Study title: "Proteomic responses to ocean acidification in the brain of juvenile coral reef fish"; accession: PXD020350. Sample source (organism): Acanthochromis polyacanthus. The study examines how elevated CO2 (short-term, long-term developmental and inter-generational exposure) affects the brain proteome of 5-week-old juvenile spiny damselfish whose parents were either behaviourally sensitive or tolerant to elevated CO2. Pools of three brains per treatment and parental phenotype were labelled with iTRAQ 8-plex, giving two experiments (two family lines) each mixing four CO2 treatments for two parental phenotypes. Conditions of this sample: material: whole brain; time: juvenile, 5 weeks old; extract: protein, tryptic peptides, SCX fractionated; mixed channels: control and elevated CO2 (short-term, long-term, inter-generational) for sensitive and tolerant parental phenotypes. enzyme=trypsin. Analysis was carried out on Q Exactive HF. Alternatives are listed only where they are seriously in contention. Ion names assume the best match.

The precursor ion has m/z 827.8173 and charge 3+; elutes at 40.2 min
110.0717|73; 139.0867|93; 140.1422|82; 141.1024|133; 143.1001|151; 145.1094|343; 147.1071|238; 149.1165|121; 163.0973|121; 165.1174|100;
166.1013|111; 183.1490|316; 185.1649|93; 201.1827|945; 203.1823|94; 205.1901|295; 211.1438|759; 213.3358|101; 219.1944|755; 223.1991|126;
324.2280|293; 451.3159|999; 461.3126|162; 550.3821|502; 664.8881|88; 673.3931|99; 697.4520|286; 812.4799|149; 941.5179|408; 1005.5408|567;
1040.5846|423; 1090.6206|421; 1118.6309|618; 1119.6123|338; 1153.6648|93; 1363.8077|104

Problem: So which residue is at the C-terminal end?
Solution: That is lysine (K).

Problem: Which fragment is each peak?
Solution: 451.3159 -> y1 | 550.3821 -> y2 | 697.4520 -> y3 | 812.4799 -> y4 | 941.5179 -> y5 | 1040.5846 -> y6 | 1153.6648 -> y7 | 1363.8077 -> y9 | 461.3126 -> b1 | 673.3931 -> b3 | 1005.5408 -> b6 | 1118.6309 -> b7 | 664.8881 -> b9++ | 1090.6206 -> a7 | 183.1490 -> internal LP-CO | 211.1438 -> internal LP | 324.2280 -> internal LPL

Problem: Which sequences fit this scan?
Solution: [iTRAQ8plex]-RPDFANLPLIVEDFVK[iTRAQ8plex]
Posterior probability: 99%

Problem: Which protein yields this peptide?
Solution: Glutamine amidotransferase-like class 1 domain-containing protein 1 (A0A3Q1HB19), residues 153 to 168.

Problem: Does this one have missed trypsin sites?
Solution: Count: 0.

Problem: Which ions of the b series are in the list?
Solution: b1, b3, b6, b7 and b9.

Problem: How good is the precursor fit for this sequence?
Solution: With a calculated m/z of 827.8157, the error comes to +1.9 ppm.